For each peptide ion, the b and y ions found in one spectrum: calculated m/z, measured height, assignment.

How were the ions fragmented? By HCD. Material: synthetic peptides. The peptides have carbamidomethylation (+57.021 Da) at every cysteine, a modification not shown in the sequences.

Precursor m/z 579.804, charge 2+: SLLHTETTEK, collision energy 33
147.113|42% = y1
201.123|66% = b2
276.155|12% = y2
314.207|6% = b3
341.182|2% = b6++
377.203|11% = y3
423.204|93% = y7++
451.266|20% = b4
478.251|20% = y4
479.746|45% = y8++
536.288|8% = y9++
552.314|9% = b5
607.293|22% = y5
681.357|7% = b6
708.341|100% = y6
782.404|8% = b7
845.400|93% = y7
883.452|4% = b8
958.484|41% = y8
1012.495|8% = b9

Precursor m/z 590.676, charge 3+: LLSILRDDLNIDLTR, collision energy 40
175.119|24% = y1
227.175|17% = b2
276.167|6% = y2
314.207|5% = b3
389.251|48% = y3
504.278|20% = y4
615.826|3% = y10++
617.362|9% = y5
672.367|9% = y11++
728.910|9% = y12++
731.405|10% = y6
772.426|100% = y13++
828.968|20% = y14++
844.489|12% = y7
926.531|7% = b8
959.516|4% = y8
1039.615|2% = b9
1074.543|7% = y9
1153.658|4% = b10

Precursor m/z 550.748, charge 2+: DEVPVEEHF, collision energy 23
245.077|64% = b2
303.145|1% = y2
344.145|24% = b3
379.179|26% = y6++
428.714|11% = y7++
561.230|2% = y4
660.299|2% = y5
757.352|100% = y6
856.420|8% = y7

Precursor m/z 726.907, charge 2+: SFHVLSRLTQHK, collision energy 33
147.113|20% = y1
284.172|46% = y2
372.167|100% = b3
471.235|38% = b4
513.278|10% = y4
584.319|11% = b5
585.325|13% = b10++
609.857|77% = y10++
626.362|5% = y5
653.854|22% = b11++
671.351|5% = b6
683.391|13% = y11++
782.463|7% = y6
827.452|8% = b7
869.495|34% = y7
940.536|7% = b8
982.579|76% = y8
1041.584|14% = b9
1081.648|50% = y9
1169.643|67% = b10
1218.707|8% = y10
1306.702|12% = b11

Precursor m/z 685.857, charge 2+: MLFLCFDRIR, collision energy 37
175.119|70% = y1
245.132|100% = b2
288.203|24% = y2
353.703|4% = y5++
392.200|45% = b3
433.719|5% = y6++
444.304|44% = y3
490.261|15% = y7++
563.795|31% = y8++
620.337|16% = y9++
866.430|10% = y6
979.514|10% = y7
1083.511|13% = b8
1126.583|7% = y8
1196.595|4% = b9

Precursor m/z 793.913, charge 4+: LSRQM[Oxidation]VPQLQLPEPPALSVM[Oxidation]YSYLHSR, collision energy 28
175.119|6% = y1
201.123|5% = b2
262.151|3% = y2
391.190|3% = y9+++
399.210|2% = y3
478.753|11% = b8++
512.294|3% = y4
535.295|15% = b9++
546.277|15% = y14+++
599.324|25% = b10++
621.642|6% = y16+++
632.318|2% = b5
655.866|20% = b11++
659.336|2% = y17+++
675.357|2% = y5
704.392|2% = b12++
731.387|23% = b6
762.389|6% = y6
770.385|8% = y13++
818.911|100% = y14++
925.453|3% = y7
931.959|48% = y16++
956.498|11% = b8
988.501|9% = y17++
991.509|2% = y25+++
1069.582|6% = b9
1072.488|3% = y8
1197.641|6% = b10
1258.589|5% = y10
1310.725|9% = b11
1539.762|3% = y13
1636.815|2% = y14

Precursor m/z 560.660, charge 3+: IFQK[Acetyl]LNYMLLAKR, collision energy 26
175.119|4% = y1
244.171|2% = y4++
261.160|17% = b2
300.713|3% = y5++
303.214|3% = y2
366.233|2% = y6++
374.251|10% = y3
389.218|5% = b3
393.729|1% = b6++
447.765|3% = y7++
475.261|4% = b7++
487.335|15% = y4
504.787|10% = y8++
540.781|1% = b8++
559.324|5% = b4
561.329|27% = y9++
600.419|20% = y5
646.381|52% = y10++
710.411|100% = y11++
731.460|11% = y6
783.945|68% = y12++
786.451|5% = b6
894.523|5% = y7
949.514|5% = b7
1008.566|8% = y8
1080.555|2% = b8
1121.650|7% = y9
1291.755|2% = y10

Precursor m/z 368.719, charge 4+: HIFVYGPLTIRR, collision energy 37
175.119|93% = y1
222.656|2% = y3++
251.150|81% = b2
252.501|6% = y6+++
273.180|9% = y4++
329.722|23% = y5++
331.220|3% = y2
378.248|48% = y6++
398.219|66% = b3
406.759|100% = y7++
444.304|5% = y3
488.290|18% = y8++
497.287|35% = b4
545.352|17% = y4